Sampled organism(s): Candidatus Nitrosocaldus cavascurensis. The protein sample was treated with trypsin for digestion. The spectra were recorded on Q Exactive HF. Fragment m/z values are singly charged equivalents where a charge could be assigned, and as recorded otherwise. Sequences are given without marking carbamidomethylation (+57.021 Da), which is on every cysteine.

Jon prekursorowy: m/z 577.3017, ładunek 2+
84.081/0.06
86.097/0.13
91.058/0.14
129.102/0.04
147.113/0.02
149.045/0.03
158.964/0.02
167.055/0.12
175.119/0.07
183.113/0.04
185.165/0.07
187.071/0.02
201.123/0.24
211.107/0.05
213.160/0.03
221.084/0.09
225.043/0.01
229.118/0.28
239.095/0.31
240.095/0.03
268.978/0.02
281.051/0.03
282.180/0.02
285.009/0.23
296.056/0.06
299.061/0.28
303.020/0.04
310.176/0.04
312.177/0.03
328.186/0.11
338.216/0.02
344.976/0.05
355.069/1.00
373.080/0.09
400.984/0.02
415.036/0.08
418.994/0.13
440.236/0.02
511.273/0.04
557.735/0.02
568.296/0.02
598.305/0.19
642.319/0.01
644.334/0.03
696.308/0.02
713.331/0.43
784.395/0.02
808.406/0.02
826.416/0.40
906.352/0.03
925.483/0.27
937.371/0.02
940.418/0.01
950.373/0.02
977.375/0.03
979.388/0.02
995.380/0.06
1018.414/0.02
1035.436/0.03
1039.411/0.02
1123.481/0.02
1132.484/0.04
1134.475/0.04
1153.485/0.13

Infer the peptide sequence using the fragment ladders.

Converting the precursor at m/z 577.3017 (2+) to neutral mass gives 1152.589 Da.

y ions read from the C-terminal end; the starting point is water plus a proton (19.018):
y1 175.119: +156.101 = R
y2 312.177: +137.058 = H
y3 440.236: +128.059 = Q
y4 511.273: +71.037 = A
y5 598.305: +87.032 = S
y6 713.331: +115.026 = D
y7 826.416: +113.085 = L/I
y8 925.483: +99.067 = V
From the end of the y ladder to the whole peptide (MH+): 228.11 = a gap consistent with D + L/I, or E + V, or M + P

b ions in order from the N-terminus, measured from a proton (1.007):
b2 229.118: +228.111 = a gap consistent with D + L/I, or E + V, or M + P
b3 328.186: +99.068 = V

These singly charged ions give only part of the sequence: <228.111>VLDSAQHR. Each L may be isoleucine.

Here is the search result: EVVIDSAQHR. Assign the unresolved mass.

228.111 Da is EV, whose residues add up to 228.111.
Peptide mass: 1152.589 Da (calculated).

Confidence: 0.99
Peak assignments:
mz,ion
86.097,immonium L/I
175.119,y1
201.123,a2
211.107,b2-H2O
229.118,b2
310.176,b3-H2O
312.177,y2
328.186,b3
440.236,y3
511.273,y4
568.296,prec-H2O(2+)
598.305,y5
696.308,y6-NH3
713.331,y6
808.406,y7-H2O
826.416,y7
925.483,y8